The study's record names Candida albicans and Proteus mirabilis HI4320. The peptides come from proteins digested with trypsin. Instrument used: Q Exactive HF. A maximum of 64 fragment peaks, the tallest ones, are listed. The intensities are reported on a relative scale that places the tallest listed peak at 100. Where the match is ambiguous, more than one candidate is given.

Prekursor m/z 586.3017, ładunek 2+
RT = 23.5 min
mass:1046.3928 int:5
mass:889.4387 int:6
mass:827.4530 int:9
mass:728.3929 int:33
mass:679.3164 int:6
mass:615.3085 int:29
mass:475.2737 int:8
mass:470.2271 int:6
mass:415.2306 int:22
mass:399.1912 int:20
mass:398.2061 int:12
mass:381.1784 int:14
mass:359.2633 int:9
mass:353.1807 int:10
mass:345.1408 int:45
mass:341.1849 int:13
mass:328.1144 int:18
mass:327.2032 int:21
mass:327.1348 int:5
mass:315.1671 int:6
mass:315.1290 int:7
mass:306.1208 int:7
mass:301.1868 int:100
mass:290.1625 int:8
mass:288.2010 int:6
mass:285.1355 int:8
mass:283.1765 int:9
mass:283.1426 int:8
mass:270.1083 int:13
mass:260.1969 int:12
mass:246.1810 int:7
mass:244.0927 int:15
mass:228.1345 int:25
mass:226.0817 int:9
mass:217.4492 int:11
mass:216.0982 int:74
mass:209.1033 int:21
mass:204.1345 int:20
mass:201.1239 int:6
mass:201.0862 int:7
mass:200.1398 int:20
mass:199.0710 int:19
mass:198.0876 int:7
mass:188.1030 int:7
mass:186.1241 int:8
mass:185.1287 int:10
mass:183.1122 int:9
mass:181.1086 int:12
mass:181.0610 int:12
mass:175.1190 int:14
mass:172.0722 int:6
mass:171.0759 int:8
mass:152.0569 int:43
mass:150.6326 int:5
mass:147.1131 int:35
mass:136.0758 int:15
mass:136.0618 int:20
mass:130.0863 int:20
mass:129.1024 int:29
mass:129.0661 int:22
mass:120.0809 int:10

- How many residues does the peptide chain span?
  Length: 11 residues.

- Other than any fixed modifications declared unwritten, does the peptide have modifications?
  No, none to report.

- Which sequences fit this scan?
  TNEVIAENPGK
How sure: 0.99

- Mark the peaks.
  y1 (147.11); y2 (204.13); y3 (301.19); y4 (415.23); y6 (615.31); y7 (728.39); b2 (216.10); b3 (345.14); y1-18 (129.10); y1-17 (130.09); y2-18 (186.12); y3-18 (283.18); y4-17 (398.21); b2-18 (198.09); b2-17 (199.07); b3-17 (328.11); a2 (188.10); IA internal (185.13); AE internal (201.09); NE-18 internal (226.08); NE internal (244.09); AEN internal (315.13)